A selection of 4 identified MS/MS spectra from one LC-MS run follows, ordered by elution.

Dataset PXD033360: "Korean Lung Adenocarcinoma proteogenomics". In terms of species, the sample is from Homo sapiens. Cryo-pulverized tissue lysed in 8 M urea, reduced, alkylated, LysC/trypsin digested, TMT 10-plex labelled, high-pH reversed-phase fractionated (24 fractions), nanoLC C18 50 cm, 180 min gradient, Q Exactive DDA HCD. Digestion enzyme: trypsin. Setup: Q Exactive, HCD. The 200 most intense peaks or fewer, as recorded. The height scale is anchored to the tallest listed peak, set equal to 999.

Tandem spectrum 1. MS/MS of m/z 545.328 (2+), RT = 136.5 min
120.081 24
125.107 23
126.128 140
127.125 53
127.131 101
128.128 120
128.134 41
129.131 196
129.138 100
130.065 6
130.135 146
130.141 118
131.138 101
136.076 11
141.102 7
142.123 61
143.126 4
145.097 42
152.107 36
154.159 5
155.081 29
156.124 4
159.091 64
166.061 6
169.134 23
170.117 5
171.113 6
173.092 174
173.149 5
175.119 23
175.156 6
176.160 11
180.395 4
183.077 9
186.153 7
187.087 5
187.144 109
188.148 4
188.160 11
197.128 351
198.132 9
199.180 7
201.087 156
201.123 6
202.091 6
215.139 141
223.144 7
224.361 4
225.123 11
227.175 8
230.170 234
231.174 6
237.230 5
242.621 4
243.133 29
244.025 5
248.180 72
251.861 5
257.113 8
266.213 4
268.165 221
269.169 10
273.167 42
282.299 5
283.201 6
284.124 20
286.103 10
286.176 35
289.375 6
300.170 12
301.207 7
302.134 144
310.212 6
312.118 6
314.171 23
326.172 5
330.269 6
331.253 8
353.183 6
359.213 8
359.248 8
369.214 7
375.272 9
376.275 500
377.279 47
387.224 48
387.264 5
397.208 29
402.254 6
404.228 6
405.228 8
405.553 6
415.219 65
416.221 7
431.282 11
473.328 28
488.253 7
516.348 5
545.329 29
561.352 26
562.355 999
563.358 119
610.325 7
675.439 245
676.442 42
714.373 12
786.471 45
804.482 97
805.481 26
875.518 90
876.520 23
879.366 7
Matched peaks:
- 376.275: y1
- 562.355: y2
- 675.439: y3
- 804.482: y4
- 875.518: y5
- 215.139: b2
- 286.176: b3
- 415.219: b4
- 359.248: y1-NH3
- 786.471: y4-H2O
- 197.128: b2-H2O
- 268.165: b3-H2O
- 397.208: b4-H2O
- 187.144: a2
- 387.224: a4
- 545.329: prec 2+
- 145.097: internal TA-CO
- 155.081: internal TA-H2O
- 173.092: internal TA
- 183.077: internal AE-H2O
- 201.087: internal AE
- 225.123: internal EI-H2O
- 243.133: internal EI
- 284.124: internal TAE-H2O
- 300.170: internal IW
- 302.134: internal TAE
- 314.171: internal AEI
- 159.091: immonium W
- 230.170: whole tag
- 126.128: tag reporter
- 127.125: tag reporter
- 127.131: tag reporter
- 128.128: tag reporter
- 128.134: tag reporter
- 129.131: tag reporter
- 129.138: tag reporter
- 130.135: tag reporter
- 130.141: tag reporter
- 131.138: tag reporter
- 188.148: a2 M+1
- 198.132: b2-H2O M+1
- 202.091: internal AE M+1
- 231.174: whole tag M+1
- 269.169: b3-H2O M+1
- 377.279: y1 M+1
- 416.221: b4 M+1
- 563.358: y2 M+1
- 676.442: y3 M+1
- 805.481: y4 M+1
- 876.520: y5 M+1
First choice: LTAEIWK[TMT6plex], secure, 99%
PTMs: a TMT 6/10/11-plex tag on K7
Formula: C49[13C]4H85N10[15N]O13
Cleavages seen: 5 of 6
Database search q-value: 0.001
Protein match: Myosin-14 (MYH14, Q7Z406)
Order taken from the database: L1-T2

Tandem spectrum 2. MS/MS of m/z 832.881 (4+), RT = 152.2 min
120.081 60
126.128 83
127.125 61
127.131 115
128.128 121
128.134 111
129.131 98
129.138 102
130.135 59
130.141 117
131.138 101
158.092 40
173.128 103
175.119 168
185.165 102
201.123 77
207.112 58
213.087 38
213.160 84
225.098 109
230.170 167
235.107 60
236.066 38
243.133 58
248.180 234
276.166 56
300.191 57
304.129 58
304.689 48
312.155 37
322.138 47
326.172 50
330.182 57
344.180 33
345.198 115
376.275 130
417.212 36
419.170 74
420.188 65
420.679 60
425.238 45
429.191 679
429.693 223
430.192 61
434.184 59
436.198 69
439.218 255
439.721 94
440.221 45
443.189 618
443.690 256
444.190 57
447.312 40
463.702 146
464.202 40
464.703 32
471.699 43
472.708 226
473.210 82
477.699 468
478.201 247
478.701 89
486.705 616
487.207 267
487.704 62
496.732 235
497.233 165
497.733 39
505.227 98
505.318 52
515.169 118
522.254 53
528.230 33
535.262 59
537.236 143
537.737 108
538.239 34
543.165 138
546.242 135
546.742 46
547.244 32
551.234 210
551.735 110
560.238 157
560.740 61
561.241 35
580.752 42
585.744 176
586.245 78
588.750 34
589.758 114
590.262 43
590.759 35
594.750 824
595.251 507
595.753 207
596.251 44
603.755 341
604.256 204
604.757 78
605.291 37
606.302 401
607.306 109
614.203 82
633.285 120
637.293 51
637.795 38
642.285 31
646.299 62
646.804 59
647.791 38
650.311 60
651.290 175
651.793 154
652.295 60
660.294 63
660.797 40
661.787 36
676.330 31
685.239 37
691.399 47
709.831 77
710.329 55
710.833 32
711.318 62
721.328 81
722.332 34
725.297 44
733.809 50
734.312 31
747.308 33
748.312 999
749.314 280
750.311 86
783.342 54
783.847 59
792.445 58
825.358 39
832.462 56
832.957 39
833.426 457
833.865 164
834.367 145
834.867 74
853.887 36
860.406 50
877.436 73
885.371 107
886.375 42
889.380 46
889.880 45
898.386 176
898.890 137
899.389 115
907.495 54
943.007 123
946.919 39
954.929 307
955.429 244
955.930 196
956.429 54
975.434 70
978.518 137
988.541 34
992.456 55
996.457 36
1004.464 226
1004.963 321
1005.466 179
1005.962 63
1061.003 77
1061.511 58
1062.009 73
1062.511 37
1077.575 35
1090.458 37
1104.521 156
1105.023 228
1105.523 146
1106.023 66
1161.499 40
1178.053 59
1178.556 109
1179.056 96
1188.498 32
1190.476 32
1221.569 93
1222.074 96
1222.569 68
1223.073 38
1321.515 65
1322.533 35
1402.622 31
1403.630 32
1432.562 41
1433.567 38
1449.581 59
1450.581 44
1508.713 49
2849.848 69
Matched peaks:
- 175.119: y1
- 276.166: y2
- 436.198: y3
- 535.262: y4
- 606.302: y5
- 721.328: y6
- 877.436: y7
- 439.218: y7 2+
- 992.456: y8
- 496.732: y8 2+
- 589.758: y10 2+
- 733.809: y12 2+
- 783.342: y13 2+
- 898.386: y15 2+
- 954.929: y16 2+
- 1004.464: y17 2+
- 1061.003: y18 2+
- 1104.521: y19 2+
- 1178.053: y20 2+
- 1221.569: y21 2+
- 860.406: y22 3+
- 345.198: b1
- 505.227: b2
- 633.285: b3
- 748.312: b4
- 885.371: b5
- 443.189: b5 2+
- 486.705: b6 2+
- 560.238: b7 2+
- 603.755: b8 2+
- 660.294: b9 2+
- 709.831: b10 2+
- 158.092: y1-NH3
- 419.170: y3-NH3
- 975.434: y8-NH3
- 1090.458: y9-NH3
- 1161.499: y10-NH3
- 1321.515: y11-NH3
- 1449.581: y12-NH3
- 725.297: y12-NH3 2+
- 825.358: y14-NH3 2+
- 889.380: y15-H2O 2+
- 434.184: b5-H2O 2+
- 477.699: b6-H2O 2+
- 551.234: b7-H2O 2+
- 1188.498: b8-H2O
- 594.750: b8-H2O 2+
- 651.290: b9-H2O 2+
- 605.291: a3
- 173.128: internal SI-CO
- 185.165: internal IV-CO
- 201.123: internal SI
- 207.112: internal SF-CO
- 213.160: internal IV
- 225.098: internal HS
- 235.107: internal SF
- 243.133: internal IE
- 300.191: internal SIV
- 304.129: internal SFS-H2O
- 322.138: internal SFS
- 326.172: internal IET-H2O
- 344.180: internal IET
- 120.081: immonium F
- 230.170: whole tag
- 126.128: tag reporter
- 127.125: tag reporter
- 127.131: tag reporter
- 128.128: tag reporter
- 128.134: tag reporter
- 129.131: tag reporter
- 129.138: tag reporter
- 130.135: tag reporter
- 130.141: tag reporter
- 131.138: tag reporter
- 439.721: y7 2+ M+1
- 440.221: y7 2+ M+2
- 443.690: b5 2+ M+1
- 444.190: b5 2+ M+2
- 478.201: b6-H2O 2+ M+1
- 478.701: b6-H2O 2+ M+2
- 487.207: b6 2+ M+1
- 487.704: b6 2+ M+2
- 497.233: y8 2+ M+1
- 497.733: y8 2+ M+2
- 551.735: b7-H2O 2+ M+1
- 560.740: b7 2+ M+1
- 561.241: b7 2+ M+2
- 590.262: y10 2+ M+1
- 590.759: y10 2+ M+2
- 595.251: b8-H2O 2+ M+1
- 595.753: b8-H2O 2+ M+2
- 596.251: b8-H2O 2+ M+3
- 604.256: b8 2+ M+1
- 604.757: b8 2+ M+2
- 607.306: y5 M+1
- 651.793: b9-H2O 2+ M+1
- 652.295: b9-H2O 2+ M+2
- 660.797: b9 2+ M+1
- 710.329: b10 2+ M+1
- 710.833: b10 2+ M+2
- 722.332: y6 M+1
- 734.312: y12 2+ M+1
- 749.314: b4 M+1
- 783.847: y13 2+ M+1
- 886.375: b5 M+1
- 889.880: y15-H2O 2+ M+1
- 898.890: y15 2+ M+1
- 899.389: y15 2+ M+2
- 955.429: y16 2+ M+1
- 955.930: y16 2+ M+2
- 956.429: y16 2+ M+3
- 1004.963: y17 2+ M+1
- 1005.466: y17 2+ M+2
- 1005.962: y17 2+ M+3
- 1061.511: y18 2+ M+1
- 1062.009: y18 2+ M+2
- 1062.511: y18 2+ M+3
- 1105.023: y19 2+ M+1
- 1105.523: y19 2+ M+2
- 1106.023: y19 2+ M+3
- 1178.556: y20 2+ M+1
- 1179.056: y20 2+ M+2
- 1222.074: y21 2+ M+1
- 1222.569: y21 2+ M+2
- 1223.073: y21 2+ M+3
- 1450.581: y12-NH3 M+1
First choice: [TMT6plex]-DC[Carbamidomethyl]QDHSFSIVIETVQC[Carbamidomethyl]ADDRDAVC[Carbamidomethyl]TR selected as M+2, secure, 99%
PTMs: a TMT 6/10/11-plex tag on the N-terminus, carbamidomethylation on C2, carbamidomethylation on C16 and carbamidomethylation on C24
Formula: C132[13C]4H217N40[15N]O50S3
Cleavages seen: 22 of 25
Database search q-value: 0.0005
Protein match: von Willebrand factor (VWF, P04275)
Order taken from the database: E12-T13, Q15-C16, A17-D18

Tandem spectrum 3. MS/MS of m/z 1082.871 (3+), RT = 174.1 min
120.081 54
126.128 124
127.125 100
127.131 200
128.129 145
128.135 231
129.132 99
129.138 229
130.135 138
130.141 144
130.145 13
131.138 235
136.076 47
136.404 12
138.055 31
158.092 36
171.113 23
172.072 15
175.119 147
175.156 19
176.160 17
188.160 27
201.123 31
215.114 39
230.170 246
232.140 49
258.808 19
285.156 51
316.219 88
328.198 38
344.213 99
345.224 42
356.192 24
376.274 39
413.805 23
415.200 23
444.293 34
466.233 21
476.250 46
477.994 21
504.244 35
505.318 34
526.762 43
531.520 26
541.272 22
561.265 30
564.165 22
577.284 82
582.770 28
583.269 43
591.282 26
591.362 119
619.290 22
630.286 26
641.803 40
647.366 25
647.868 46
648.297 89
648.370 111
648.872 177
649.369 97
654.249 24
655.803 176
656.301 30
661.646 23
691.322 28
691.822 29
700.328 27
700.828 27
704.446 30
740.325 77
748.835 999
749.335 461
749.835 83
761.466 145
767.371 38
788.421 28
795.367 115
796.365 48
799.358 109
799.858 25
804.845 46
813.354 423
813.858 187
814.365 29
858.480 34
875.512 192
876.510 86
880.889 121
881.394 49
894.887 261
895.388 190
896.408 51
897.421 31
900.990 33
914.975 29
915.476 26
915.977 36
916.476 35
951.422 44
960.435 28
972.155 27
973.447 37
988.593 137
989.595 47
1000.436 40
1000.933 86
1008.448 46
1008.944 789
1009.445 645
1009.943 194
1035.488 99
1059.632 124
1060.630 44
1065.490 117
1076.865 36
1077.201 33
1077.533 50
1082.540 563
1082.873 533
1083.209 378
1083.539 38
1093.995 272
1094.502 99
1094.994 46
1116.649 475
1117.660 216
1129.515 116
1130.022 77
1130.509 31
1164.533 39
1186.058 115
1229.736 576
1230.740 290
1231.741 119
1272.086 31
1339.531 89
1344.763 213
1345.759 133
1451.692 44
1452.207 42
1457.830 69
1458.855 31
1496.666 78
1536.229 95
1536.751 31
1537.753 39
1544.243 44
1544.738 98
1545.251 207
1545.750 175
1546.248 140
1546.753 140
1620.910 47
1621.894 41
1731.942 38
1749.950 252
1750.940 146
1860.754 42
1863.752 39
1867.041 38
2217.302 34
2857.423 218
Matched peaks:
- 175.119: y1
- 232.140: y2
- 345.224: y3
- 444.293: y4
- 591.362: y5
- 704.446: y6
- 761.466: y7
- 875.512: y8
- 988.593: y9
- 1059.632: y10
- 1116.649: y11
- 1229.736: y12
- 1344.763: y13
- 1620.910: y15
- 1749.950: y16
- 344.213: b1
- 504.244: b2
- 561.265: b3
- 648.297: b4
- 795.367: b5
- 896.408: b6
- 526.762: b7 2+
- 591.282: b8 2+
- 655.803: b9 2+
- 691.322: b10 2+
- 1496.666: b11
- 748.835: b11 2+
- 813.354: b12 2+
- 894.887: b13 2+
- 951.422: b14 2+
- 1008.944: b15 2+
- 1065.490: b16 2+
- 1093.995: b17 2+
- 1129.515: b18 2+
- 1186.058: b19 2+
- 158.092: y1-NH3
- 215.114: y2-NH3
- 328.198: y3-NH3
- 858.480: y8-NH3
- 1731.942: y16-H2O
- 630.286: b4-H2O
- 1035.488: b7-NH3
- 1164.533: b8-NH3
- 582.770: b8-NH3 2+
- 740.325: b11-NH3 2+
- 804.845: b12-NH3 2+
- 1000.436: b15-NH3 2+
- 316.219: a1
- 476.250: a2
- 767.371: a5
- 1076.865: prec-NH3 3+
- 1082.540: prec 3+
- 171.113: internal IG
- 172.072: internal NG
- 285.156: internal LNG
- 356.192: internal GALN
- 120.081: immonium F
- 136.076: immonium Y
- 230.170: whole tag
- 126.128: tag reporter
- 127.125: tag reporter
- 127.131: tag reporter
- 128.129: tag reporter
- 128.135: tag reporter
- 129.132: tag reporter
- 129.138: tag reporter
- 130.135: tag reporter
- 130.141: tag reporter
- 130.145: tag reporter
- 131.138: tag reporter
- 583.269: b8-NH3 2+ M+1
- 656.301: b9 2+ M+1
- 691.822: b10 2+ M+1
- 749.335: b11 2+ M+1
- 749.835: b11 2+ M+2
- 796.365: b5 M+1
- 813.858: b12 2+ M+1
- 814.365: b12 2+ M+2
- 876.510: y8 M+1
- 895.388: b13 2+ M+1
- 989.595: y9 M+1
- 1000.933: b15-NH3 2+ M+1
- 1009.445: b15 2+ M+1
- 1009.943: b15 2+ M+2
- 1060.630: y10 M+1
- 1077.201: prec-NH3 3+ M+1
- 1077.533: prec-NH3 3+ M+2
- 1082.873: prec 3+ M+1
- 1083.209: prec 3+ M+2
- 1083.539: prec 3+ M+3
- 1094.502: b17 2+ M+1
- 1117.660: y11 M+1
- 1130.022: b18 2+ M+1
- 1230.740: y12 M+1
- 1231.741: y12 M+2
- 1345.759: y13 M+1
- 1750.940: y16 M+1
First choice: [TMT6plex]-NC[Carbamidomethyl]GSFTREEADEYIDIGALNGIFVLGR selected as M+1, secure, 99%
PTMs: a TMT 6/10/11-plex tag on the N-terminus and carbamidomethylation on C2
Formula: C139[13C]4H222N37[15N]O46S
Cleavages seen: 26 of 26
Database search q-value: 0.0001
Protein match: ATP-citrate synthase (ACLY, P53396)
Order taken from the database: none

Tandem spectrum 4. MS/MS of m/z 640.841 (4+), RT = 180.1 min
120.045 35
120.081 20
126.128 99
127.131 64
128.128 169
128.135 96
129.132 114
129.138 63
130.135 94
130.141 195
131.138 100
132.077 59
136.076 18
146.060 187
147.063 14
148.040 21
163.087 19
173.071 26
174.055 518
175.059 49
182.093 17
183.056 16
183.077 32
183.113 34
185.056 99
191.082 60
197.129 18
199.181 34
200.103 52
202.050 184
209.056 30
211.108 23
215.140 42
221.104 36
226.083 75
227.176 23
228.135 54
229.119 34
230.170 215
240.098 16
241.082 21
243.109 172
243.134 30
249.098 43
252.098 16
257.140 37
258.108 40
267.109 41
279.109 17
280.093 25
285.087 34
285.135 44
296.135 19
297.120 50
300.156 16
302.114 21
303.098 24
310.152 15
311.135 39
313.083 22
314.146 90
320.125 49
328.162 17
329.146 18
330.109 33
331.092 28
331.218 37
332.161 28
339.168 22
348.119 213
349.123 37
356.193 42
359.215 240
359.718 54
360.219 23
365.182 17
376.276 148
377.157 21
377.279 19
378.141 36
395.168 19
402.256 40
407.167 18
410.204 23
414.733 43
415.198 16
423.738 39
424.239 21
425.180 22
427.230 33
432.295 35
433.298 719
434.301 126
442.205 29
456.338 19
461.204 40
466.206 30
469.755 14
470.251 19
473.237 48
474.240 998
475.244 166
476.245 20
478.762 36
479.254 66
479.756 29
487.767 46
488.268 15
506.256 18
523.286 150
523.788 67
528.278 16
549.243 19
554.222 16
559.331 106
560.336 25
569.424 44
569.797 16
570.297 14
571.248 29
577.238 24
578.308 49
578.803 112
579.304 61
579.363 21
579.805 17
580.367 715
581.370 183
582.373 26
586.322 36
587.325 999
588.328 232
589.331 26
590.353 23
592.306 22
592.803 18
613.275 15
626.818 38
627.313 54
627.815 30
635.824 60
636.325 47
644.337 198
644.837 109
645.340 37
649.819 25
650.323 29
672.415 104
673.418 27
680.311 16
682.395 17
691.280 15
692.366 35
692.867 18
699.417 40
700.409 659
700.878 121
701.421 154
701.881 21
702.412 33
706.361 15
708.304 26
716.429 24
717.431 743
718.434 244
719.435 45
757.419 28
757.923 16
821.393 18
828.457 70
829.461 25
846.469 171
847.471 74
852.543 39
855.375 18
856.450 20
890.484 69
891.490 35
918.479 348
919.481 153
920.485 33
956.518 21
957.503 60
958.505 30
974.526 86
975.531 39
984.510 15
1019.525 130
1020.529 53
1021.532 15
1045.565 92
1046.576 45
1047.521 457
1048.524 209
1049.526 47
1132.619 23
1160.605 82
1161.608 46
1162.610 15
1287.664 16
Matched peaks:
- 376.276: y1
- 433.298: y2
- 580.367: y3
- 717.431: y4
- 846.469: y5
- 423.738: y5 2+
- 974.526: y6
- 487.767: y6 2+
- 1045.565: y7
- 523.286: y7 2+
- 1287.664: y9
- 644.337: y9 2+
- 700.878: y10 2+
- 757.419: y11 2+
- 359.215: b1
- 474.240: b2
- 587.325: b3
- 700.409: b4
- 918.479: b5
- 1047.521: b6
- 1160.605: b7
- 699.417: y4-H2O
- 828.457: y5-H2O
- 414.733: y5-H2O 2+
- 956.518: y6-H2O
- 957.503: y6-NH3
- 478.762: y6-H2O 2+
- 479.254: y6-NH3 2+
- 578.308: y8-H2O 2+
- 578.803: y8-NH3 2+
- 635.824: y9-NH3 2+
- 692.366: y10-NH3 2+
- 682.395: b4-H2O
- 331.218: a1
- 559.331: a3
- 672.415: a4
- 890.484: a5
- 1019.525: a6
- 199.181: internal LI-CO
- 200.103: internal QA
- 215.140: internal EL-CO
- 227.176: internal LI
- 228.135: internal LN
- 229.119: internal DL
- 240.098: internal QE-H2O
- 243.109: internal NQ
- 243.134: internal EL
- 249.098: internal EH-H2O
- 257.140: internal HF-CO
- 258.108: internal QE
- 267.109: internal EH
- 285.135: internal HF
- 311.135: internal AQE-H2O
- 314.146: internal NQA
- 320.125: internal W[Dioxidation]E-CO
- 328.162: internal QAQ
- 329.146: internal AQE
- 330.109: internal W[Dioxidation]E-H2O
- 332.161: internal IW[Dioxidation]
- 348.119: internal W[Dioxidation]E
- 356.193: internal LNQ
- 377.157: internal QEH-H2O
- 395.168: internal QEH
- 427.230: internal LNQA
- 442.205: internal NQAQ
- 461.204: internal IW[Dioxidation]E
- 466.206: internal AQEH
- 120.081: immonium F
- 230.170: whole tag
- 126.128: tag reporter
- 127.131: tag reporter
- 128.128: tag reporter
- 128.135: tag reporter
- 129.132: tag reporter
- 129.138: tag reporter
- 130.135: tag reporter
- 130.141: tag reporter
- 131.138: tag reporter
- 349.123: internal W[Dioxidation]E M+1
- 360.219: b1 M+1
- 377.279: y1 M+1
- 424.239: y5 2+ M+1
- 434.301: y2 M+1
- 475.244: b2 M+1
- 476.245: b2 M+2
- 479.756: y6-NH3 2+ M+1
- 488.268: y6 2+ M+1
- 523.788: y7 2+ M+1
- 560.336: a3 M+1
- 579.304: y8-NH3 2+ M+1
- 579.805: y8-NH3 2+ M+2
- 581.370: y3 M+1
- 582.373: y3 M+2
- 588.328: b3 M+1
- 589.331: b3 M+2
- 636.325: y9-NH3 2+ M+1
- 644.837: y9 2+ M+1
- 645.340: y9 2+ M+2
- 673.418: a4 M+1
- 692.867: y10-NH3 2+ M+1
- 718.434: y4 M+1
- 719.435: y4 M+2
- 757.923: y11 2+ M+1
- 829.461: y5-H2O M+1
- 847.471: y5 M+1
- 891.490: a5 M+1
- 919.481: b5 M+1
- 920.485: b5 M+2
- 958.505: y6-NH3 M+1
- 975.531: y6 M+1
- 1020.529: a6 M+1
- 1021.532: a6 M+2
- 1046.576: y7 M+1
- 1048.524: b6 M+1
- 1049.526: b6 M+2
- 1161.608: b7 M+1
- 1162.610: b7 M+2
First choice: [TMT6plex]-EDLIW[Dioxidation]ELLNQAQEHFGK[TMT6plex], probable, 90%
PTMs: a TMT 6/10/11-plex tag on the N-terminus, dioxidation on W5 and a TMT 6/10/11-plex tag on K17
Formula: C110[13C]8H180N26[15N]2O35
Cleavages seen: 15 of 16
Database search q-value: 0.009
Protein match: Serotransferrin (TF, P02787)
Order taken from the database: N9-Q10